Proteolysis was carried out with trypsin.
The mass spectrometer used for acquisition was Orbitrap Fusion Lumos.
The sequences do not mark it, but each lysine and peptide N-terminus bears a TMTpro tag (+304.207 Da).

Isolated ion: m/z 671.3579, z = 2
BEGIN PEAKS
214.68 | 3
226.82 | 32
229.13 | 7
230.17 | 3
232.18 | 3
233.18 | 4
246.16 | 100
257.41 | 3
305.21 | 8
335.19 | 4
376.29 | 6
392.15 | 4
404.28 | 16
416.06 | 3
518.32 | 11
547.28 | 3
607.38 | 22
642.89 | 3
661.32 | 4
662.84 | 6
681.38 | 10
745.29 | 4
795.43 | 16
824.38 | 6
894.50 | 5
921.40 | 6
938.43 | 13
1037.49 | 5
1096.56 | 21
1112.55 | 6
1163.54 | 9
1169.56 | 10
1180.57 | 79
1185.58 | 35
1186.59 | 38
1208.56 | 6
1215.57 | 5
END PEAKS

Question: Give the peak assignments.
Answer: 246.16 y2; 547.28 y5; 661.32 y6; 824.38 y7; 938.43 y8; 404.28 b1; 518.32 b2; 681.38 b3; 795.43 b4; 894.50 b5; 1096.56 b7; 229.13 y2-NH3; 921.40 y8-NH3; 376.29 a1; 662.84 p-NH3^2; 392.15 internal NYN; 305.21 tag ion

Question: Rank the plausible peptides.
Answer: VNYNVSN[Deamidated]AR (0.99)